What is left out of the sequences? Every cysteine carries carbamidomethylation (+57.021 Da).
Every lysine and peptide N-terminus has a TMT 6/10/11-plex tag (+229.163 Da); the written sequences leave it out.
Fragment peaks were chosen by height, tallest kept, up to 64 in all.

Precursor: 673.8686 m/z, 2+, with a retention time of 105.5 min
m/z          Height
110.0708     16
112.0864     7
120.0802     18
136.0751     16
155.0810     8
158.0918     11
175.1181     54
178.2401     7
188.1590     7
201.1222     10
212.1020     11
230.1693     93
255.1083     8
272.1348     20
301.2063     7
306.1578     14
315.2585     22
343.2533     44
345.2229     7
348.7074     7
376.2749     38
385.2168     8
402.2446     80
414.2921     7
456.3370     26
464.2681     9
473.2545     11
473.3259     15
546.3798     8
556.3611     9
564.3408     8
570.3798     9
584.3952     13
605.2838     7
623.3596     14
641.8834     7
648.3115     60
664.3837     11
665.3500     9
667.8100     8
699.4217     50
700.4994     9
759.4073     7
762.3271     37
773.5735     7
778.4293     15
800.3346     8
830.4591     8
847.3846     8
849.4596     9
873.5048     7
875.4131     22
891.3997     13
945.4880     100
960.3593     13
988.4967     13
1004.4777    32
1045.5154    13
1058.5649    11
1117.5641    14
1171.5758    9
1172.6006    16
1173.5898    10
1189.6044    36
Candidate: LLQDMDINR [0.99]
PTMs: only the fixed ones
Monoisotopic mass: 1345.7227 Da
Bond coverage: 8 of 8
Organism: Felis catus
Measured neutral mass: 1345.723 Da
Order taken from the database: none
Assigned peaks: 945.4880 = b6, 230.1693 = tag ion, 402.2446 = y3, 648.3115 = y5, 175.1181 = y1, 699.4217 = b4, 343.2533 = b1, 1004.4777 = y8, 456.3370 = b2, 315.2585 = a1, 272.1348 = y2-NH3, 891.3997 = y7, 584.3952 = b3, 158.0918 = y1-NH3, 1058.5649 = b7, 665.3500 = p-NH3++, 830.4591 = b5, 385.2168 = y3-NH3, 112.0864 = immonium R-NH3

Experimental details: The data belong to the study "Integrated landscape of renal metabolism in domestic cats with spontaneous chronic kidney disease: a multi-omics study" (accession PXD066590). Sample species: Felis catus. The sample: material: kidney cortex. Protein digestion was performed with trypsin. Acquisition instrument: Orbitrap Fusion Lumos.